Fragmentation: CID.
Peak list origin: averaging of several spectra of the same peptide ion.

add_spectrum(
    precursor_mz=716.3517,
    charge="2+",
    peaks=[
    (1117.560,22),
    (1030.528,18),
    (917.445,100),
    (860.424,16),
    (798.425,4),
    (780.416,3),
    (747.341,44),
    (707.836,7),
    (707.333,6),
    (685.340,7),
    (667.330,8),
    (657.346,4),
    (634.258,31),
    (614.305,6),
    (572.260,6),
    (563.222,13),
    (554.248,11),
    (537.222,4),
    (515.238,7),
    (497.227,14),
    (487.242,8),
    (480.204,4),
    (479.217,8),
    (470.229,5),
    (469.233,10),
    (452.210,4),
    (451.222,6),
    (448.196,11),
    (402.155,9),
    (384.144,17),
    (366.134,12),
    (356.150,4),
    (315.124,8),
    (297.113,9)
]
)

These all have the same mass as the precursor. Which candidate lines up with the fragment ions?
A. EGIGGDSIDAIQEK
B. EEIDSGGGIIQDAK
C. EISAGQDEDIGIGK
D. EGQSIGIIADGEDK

Answer: D
The counts of b and y ions that match are 0 for A, 0 for B, 0 for C and 14 for D.

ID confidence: confident
Assignments:
- 917.445: y_9
- 747.341: y_7
- 634.258: y_6
- 1117.560: y_11
- 1030.528: y_10
- 384.144: b_4-H2O
- 860.424: y_8
- 497.227: b_5-H2O
- 563.222: y_5
- 554.248: b_6-H2O
- 448.196: y_4
- 402.155: b_4
- 297.113: b_3-H2O
- 315.124: b_3
- 487.242: a_5
- 667.330: b_7-H2O
- 685.340: b_7
- 707.836: parent-H2O++ isotope
- 515.238: b_5
- 614.305: y_12-H2O++
- 572.260: b_6
- 707.333: parent-H2O++
- 798.425: b_8
- 657.346: a_7
- 780.416: b_8-H2O